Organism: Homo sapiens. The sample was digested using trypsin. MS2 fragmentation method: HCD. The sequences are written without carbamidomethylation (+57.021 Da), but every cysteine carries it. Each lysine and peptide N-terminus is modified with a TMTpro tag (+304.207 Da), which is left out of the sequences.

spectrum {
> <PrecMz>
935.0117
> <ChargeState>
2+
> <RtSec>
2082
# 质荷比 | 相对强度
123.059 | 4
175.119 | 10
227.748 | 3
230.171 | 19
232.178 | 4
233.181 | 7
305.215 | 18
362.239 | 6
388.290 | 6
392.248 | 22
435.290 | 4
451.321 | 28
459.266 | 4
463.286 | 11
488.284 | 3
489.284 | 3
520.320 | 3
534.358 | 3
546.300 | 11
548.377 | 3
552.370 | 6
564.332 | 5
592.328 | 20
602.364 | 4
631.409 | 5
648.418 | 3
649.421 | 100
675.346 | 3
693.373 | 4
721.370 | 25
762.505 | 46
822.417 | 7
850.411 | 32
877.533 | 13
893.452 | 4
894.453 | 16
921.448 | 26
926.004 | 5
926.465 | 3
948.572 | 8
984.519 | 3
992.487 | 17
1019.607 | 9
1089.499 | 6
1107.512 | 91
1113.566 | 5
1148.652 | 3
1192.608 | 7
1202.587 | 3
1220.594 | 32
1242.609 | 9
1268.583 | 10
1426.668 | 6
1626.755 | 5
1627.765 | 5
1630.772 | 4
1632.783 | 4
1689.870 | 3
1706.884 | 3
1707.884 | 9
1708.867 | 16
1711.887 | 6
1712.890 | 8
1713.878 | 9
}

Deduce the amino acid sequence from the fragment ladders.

Neutral precursor mass: 1868.009 Da, from m/z 935.0117 at charge 2+.

The y series is read from the C-terminus and starts from water plus a proton (19.018):
y1 451.321: +432.303 = K(+304.21)
y2 552.370: +101.049 = T
y3 649.421: +97.051 = P
y4 762.505: +113.084 = L/I
y5 877.533: +115.028 = D
y6 948.572: +71.039 = A
y7 1019.607: +71.035 = A
y8 1148.652: +129.045 = E
Intact peptide (MH+) less the final y ion: 720.36 = a gap, left open

b-ion series, N-terminus onward, starting at 1.007 (a proton):
b1 392.248: +391.241 = S with the terminal +304.21
b2 463.286: +71.038 = A
b3 592.328: +129.042 = E
b4 721.370: +129.042 = E
b5 850.411: +129.041 = E
b6 921.448: +71.037 = A
b7 992.487: +71.039 = A
b8 1107.512: +115.025 = D
b9 1220.594: +113.082 = L/I
From the last b ion to the whole peptide (MH+ - H2O): 630.41 = a gap, left open

The matched peptide reads SAEEEAADLPTK and has a calculated mass of 1868.002 Da. These steps cannot tell L from I.

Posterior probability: 99%
Fragment matches:
305.215 whole tag
392.248 b1
435.290 a2
451.321 y1
463.286 b2
534.358 y2-H2O
552.370 y2
564.332 a3
592.328 b3
631.409 y3-H2O
649.421 y3
693.373 a4
721.370 b4
762.505 y4
822.417 a5
850.411 b5
877.533 y5
893.452 a6
921.448 b6
926.004 p-H2O 2+
948.572 y6
992.487 b7
1019.607 y7
1089.499 b8-H2O
1107.512 b8
1148.652 y8
1192.608 a9
1202.587 b9-H2O
1220.594 b9